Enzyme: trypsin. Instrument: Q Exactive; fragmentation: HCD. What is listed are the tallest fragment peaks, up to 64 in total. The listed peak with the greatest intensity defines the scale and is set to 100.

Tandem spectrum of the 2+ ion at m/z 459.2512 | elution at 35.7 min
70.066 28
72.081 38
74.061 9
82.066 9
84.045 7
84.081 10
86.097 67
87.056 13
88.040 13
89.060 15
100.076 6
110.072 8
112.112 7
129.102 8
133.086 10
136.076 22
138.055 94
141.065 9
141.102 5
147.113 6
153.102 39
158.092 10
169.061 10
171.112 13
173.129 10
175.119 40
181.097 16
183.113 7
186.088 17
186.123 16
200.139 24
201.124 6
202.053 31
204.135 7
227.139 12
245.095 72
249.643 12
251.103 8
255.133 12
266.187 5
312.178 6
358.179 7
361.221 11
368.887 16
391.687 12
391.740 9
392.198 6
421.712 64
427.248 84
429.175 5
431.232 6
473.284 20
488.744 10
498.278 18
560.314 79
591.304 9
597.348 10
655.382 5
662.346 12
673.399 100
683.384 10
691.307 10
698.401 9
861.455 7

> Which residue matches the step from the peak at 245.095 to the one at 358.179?
That is a gap of 113.084, so it matches leucine or isoleucine (L/I) (residue mass 113.084).

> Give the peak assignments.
{"175.119": "y(1)", "473.284": "y(4)", "560.314": "y(5)", "673.399": "y(6)", "245.095": "b(2)", "358.179": "b(3)", "158.092": "y(1)-NH3", "655.382": "y(6)-H2O", "181.097": "b(2)-CH4SO", "70.066": "a(1)", "427.248": "parent-CH4SO++", "86.097": "imm L/I", "87.056": "imm N"}

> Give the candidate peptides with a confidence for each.
(+26.02)-AM(+15.99)LSANIR
Conf.: strong, 85%
Also possible: other, very weak, 15%